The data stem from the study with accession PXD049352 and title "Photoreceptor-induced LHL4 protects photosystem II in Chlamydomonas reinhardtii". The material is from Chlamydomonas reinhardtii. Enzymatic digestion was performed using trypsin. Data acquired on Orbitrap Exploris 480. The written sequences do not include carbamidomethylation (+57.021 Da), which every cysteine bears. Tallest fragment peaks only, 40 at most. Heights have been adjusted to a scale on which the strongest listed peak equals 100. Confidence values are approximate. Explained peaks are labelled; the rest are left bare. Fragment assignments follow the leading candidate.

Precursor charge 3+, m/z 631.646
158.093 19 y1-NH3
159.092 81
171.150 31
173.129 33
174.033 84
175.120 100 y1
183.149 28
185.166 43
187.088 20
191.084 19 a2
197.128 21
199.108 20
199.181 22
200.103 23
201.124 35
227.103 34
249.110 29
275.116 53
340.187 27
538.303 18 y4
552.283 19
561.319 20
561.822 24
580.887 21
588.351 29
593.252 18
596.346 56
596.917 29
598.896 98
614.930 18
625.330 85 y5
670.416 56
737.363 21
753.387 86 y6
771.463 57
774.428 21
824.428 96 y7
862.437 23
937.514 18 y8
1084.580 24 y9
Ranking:
1. MSVGESFAFLAQSSYIR [90%]
Modifications: none | Calculated mass: 1891.9138 Da | Explained intensity: 30% | Bond coverage: 7 of 16 | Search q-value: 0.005 | Source protein: ADP,ATP carrier protein (CHLRE_08g358526v5, A8JID6) | Observed mass: 1891.916 Da | Residues the ladder does not order: M1-A8, S14-I16